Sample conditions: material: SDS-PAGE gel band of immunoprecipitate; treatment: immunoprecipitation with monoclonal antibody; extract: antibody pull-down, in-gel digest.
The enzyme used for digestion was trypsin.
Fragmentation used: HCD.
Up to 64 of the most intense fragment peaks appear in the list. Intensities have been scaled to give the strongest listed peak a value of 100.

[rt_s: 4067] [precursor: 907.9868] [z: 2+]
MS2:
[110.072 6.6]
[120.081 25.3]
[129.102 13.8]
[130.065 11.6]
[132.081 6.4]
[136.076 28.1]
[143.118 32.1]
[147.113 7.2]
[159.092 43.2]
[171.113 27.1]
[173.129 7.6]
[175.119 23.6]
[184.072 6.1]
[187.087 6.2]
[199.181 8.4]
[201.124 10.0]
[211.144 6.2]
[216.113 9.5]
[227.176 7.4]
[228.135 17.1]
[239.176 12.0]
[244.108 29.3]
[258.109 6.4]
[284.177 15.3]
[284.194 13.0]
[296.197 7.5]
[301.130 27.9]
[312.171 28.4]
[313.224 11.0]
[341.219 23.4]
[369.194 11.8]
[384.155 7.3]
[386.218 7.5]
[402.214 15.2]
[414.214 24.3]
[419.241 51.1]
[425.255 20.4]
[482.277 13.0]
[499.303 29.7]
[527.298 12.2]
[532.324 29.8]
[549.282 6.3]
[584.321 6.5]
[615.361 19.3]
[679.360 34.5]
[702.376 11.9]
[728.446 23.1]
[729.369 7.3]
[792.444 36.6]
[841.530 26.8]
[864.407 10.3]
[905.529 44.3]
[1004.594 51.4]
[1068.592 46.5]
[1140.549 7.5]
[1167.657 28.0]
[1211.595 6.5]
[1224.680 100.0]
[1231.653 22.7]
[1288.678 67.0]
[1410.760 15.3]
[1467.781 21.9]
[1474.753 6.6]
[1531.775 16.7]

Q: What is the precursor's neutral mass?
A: Result 1813.959 Da; calc: (m/z − 1.00728) × 2.

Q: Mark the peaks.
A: y_1+ +R (175.119), y_3+ +PF (419.241), y_4+ +L (532.324), y_5+ +M(ox) (679.360), y_6+ +I (792.444), y_7+ +L (905.529), y_8+ +Y (1068.592), y_9+ +Y (1231.653), y_10+ +G (1288.678), y_11+ +W (1474.753), y_12+ +G (1531.775), b_2+ +GL (171.113), b_3+ +L (284.194), b_4+ +G (341.219), b_5+ +W (527.298), b_6+ +G (584.321), y_3-NH3+ (402.214), y_5-CH4SO+ (615.361), y_6-CH4SO+ (728.446), y_7-CH4SO+ (841.530), y_8-CH4SO+ (1004.594), y_9-CH4SO+ (1167.657), y_10-CH4SO+ (1224.680), y_11-CH4SO+ (1410.760), y_12-CH4SO+ (1467.781), b_7-H2O+ (729.369), a_2+ (143.118), a_4+ (313.224), a_5+ (499.303), internal LL-CO (199.181), internal LP (211.144), internal GW-CO (216.113), internal LL (227.176), internal GW (244.108), internal GWG (301.130), internal GYY (384.155), internal LGWG (414.214), F immonium (120.081), Y immonium (136.076), W immonium (159.092)

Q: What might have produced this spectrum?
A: GLLGWGYYLIM(ox)LPFR 0.99

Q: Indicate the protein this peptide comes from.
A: FAS-associated factor 2 (FAF2, Q96CS3, Homo sapiens), residues 90 to 104.

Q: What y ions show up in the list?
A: y1, y3, y4, y5, y6, y7, y8, y9, y10, y11 and y12.